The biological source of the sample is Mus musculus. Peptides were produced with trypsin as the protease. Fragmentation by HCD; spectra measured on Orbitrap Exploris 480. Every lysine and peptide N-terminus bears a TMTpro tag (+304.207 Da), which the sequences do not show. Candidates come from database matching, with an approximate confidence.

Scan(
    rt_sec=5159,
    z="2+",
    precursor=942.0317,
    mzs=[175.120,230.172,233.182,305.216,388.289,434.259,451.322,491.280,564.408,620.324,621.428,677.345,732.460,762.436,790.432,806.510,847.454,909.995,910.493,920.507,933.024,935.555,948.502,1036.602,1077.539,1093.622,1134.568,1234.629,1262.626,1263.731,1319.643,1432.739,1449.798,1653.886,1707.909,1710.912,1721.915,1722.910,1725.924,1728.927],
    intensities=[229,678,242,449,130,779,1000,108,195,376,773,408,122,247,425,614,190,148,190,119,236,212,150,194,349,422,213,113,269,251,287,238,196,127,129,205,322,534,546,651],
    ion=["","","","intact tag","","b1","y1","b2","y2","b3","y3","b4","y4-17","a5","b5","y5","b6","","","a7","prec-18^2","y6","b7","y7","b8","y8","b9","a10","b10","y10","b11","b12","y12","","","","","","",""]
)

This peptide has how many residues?
13 residues long.

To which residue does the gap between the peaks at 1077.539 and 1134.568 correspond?
Observed difference: 57.029. Matching residue: glycine (G). Residue mass: 57.021.

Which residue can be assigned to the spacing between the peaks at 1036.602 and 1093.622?
The distance between the peaks is 57.020, which fits the residue mass of glycine (G), 57.021.

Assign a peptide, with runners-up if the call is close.
EGEGLGTEGQGIK (prob. 99%)